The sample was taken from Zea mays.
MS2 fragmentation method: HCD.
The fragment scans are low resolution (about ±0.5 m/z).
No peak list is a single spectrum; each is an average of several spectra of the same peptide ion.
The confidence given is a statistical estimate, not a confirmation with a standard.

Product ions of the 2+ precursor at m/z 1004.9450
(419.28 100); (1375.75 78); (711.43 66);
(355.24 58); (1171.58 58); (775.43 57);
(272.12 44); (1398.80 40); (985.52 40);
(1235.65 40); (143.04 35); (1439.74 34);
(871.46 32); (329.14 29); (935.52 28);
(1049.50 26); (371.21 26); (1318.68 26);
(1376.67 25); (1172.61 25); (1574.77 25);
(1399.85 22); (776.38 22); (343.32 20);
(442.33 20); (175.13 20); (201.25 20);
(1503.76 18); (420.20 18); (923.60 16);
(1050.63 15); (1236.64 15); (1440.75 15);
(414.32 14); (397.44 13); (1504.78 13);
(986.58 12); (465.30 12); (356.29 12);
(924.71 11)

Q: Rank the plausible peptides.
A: AAEVAQGFWNC(cam)PC(cam)VPM(ox)R
Match probability: 99%
Also possible: n/a

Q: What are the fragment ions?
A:
143.04,b2
175.13,y1
272.12,b3
343.32,a4
371.21,b4
414.32,a5
419.28,y3
420.20,y3 isotope
442.33,b5
775.43,y6
776.38,y6 isotope
935.52,y7
1049.50,y8
1050.63,y8 isotope
1235.65,y9
1236.64,y9 isotope
1439.74,y11
1440.75,y11 isotope

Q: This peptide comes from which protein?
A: Ferredoxin-thioredoxin reductase catalytic chain, chloroplastic (FTRC, P41347), residues 100 to 116.

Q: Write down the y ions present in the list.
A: y1, y3, y6, y7, y8, y9 and y11.

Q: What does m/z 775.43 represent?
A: That's y6 at m/z 775.43, in other words the last 6 residues (PCVPMR), charge 1+.